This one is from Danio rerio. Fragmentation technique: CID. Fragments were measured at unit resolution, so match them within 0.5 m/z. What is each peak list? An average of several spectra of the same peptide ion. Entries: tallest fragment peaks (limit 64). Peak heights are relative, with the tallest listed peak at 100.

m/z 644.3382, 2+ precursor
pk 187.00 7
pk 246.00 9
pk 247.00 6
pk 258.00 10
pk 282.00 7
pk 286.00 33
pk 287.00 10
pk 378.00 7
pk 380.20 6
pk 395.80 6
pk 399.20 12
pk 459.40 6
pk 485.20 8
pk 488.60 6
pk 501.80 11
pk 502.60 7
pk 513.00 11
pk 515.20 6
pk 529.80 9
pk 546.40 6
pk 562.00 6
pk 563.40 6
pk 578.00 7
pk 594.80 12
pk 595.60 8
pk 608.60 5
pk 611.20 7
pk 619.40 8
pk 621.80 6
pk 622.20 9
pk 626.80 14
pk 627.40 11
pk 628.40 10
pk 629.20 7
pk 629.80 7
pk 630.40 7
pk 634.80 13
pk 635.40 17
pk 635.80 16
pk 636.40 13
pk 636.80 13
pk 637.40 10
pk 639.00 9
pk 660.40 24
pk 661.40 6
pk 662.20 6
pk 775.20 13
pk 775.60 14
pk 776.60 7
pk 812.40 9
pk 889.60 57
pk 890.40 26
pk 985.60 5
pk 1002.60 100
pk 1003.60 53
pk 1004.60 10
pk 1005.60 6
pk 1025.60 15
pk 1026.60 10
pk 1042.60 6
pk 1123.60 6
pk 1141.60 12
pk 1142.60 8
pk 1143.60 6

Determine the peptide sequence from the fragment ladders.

Since the precursor at m/z 644.3382 has charge 2+, its neutral mass is 1286.662 Da.

y ions read from the C-terminal end; the starting point is water plus a proton (19.018):
y2 246.00: +226.98 = tentatively A + R, or K/Q + V, or L/I + N, order unknown
y4 459.40: +213.40 = tentatively G + R, or N + V, order unknown
y5 546.40: +87.00 = S
y6 660.40: +114.00 = N
y7 775.60: +115.20 = D
y8 889.60: +114.00 = N
y9 1002.60: +113.00 = L/I
From the last y ion up to MH+: 285.07 = tentatively E + R, or V + W, order unknown

b ladder as read from the N-terminus, with a proton (1.007) as the base:
b2 286.00: +284.99 = tentatively E + R, or V + W, order unknown
b3 399.20: +113.20 = L/I
b? 1042.60: +643.40 = residues left unassigned
b? 1141.60: +99.00 = V
What is left from the last b ion to MH+ less water: 128.06 = K/Q

Combined: [gap 284.99]LNDNS[gap 213.40]V(K/Q). These steps give only the mass of each gap. I and L are not distinguished.

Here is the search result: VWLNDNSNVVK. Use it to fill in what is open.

284.99 = VW (calculated 285.148)
213.40 = NV (calculated 213.111)
Its calculated mass is 1286.662 Da, and the precursor gives 1286.662.

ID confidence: confident
Annotated peaks: {"y2": 246.00, "a2": 258.00, "b2": 286.00, "b3": 399.20, "y4": 459.40, "a4": 485.20, "y9²⁺": 501.80, "y5": 546.40, "y10²⁺": 594.80, "b5-NH3": 611.20, "precursor-H2O²⁺": 635.40, "y6": 660.40, "y6 isotope": 661.40, "y7": 775.60, "y7 isotope": 776.60, "b7-NH3": 812.40, "y8": 889.60, "y8 isotope": 890.40, "y9-NH3": 985.60, "y9": 1002.60, "y9 isotope": 1003.60, "b9-NH3": 1025.60, "b9-NH3 isotope": 1026.60, "b9": 1042.60, "b10-H2O": 1123.60, "b10": 1141.60, "b10 isotope": 1142.60}